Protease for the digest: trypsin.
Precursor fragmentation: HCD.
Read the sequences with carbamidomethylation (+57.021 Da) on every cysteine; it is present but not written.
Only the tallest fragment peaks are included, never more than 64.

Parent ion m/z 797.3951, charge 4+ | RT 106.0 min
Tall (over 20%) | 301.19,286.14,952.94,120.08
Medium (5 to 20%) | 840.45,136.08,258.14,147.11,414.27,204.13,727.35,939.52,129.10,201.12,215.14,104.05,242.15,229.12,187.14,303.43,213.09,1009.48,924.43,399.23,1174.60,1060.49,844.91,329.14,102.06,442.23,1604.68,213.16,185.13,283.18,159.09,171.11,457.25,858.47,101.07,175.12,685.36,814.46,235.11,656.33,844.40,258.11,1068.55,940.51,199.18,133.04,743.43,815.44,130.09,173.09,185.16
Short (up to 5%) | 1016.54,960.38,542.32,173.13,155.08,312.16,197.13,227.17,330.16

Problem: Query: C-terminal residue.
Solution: K, that is, lysine.

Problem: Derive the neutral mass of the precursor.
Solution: A neutral mass of 3185.551 Da follows from (m/z − 1.00728) × 4.

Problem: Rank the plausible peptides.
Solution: EGVIQEALVETIGCSGMTHSAAM[Oxidation]AAEILPGK
Estimated confidence: 95%
Alternative assignments: none

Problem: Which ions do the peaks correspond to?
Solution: 301.19 y3 | 286.14 b3 | 952.94 y19 2+ | 840.45 b8 | 258.14 a3 | 147.11 y1 | 414.27 y4 | 204.13 y2 | 727.35 b7 | 939.52 b9 | 129.10 y1-H2O | 201.12 int(VE-CO) | 215.14 int(TI) | 104.05 imm(M) | 242.15 int(IQ) | 229.12 int(VE) | 187.14 int(TI-CO) | 1009.48 y20 2+ | 924.43 y18 2+ | 399.23 b4 | 1174.60 y12 | 329.14 int(QEA) | 102.06 a1 | 442.23 int(IQEA) | 213.16 int(VI) | 185.13 int(AL) | 283.18 y3-H2O | 171.11 int(IG) | 101.07 imm(Q) | 656.33 b6 | 844.40 y17 2+ | 258.11 int(QE) | 1068.55 b10 | 199.18 int(IL-CO) | 133.04 imm(C(cam)) | 130.09 y1-NH3 | 185.16 int(VI-CO) | 1016.54 y10 | 155.08 int(PG) | 312.16 int(VET-H2O) | 197.13 int(TI-H2O) | 227.17 int(IL) | 330.16 int(VET)

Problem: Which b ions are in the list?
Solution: b3, b4, b6, b7, b8, b9 and b10.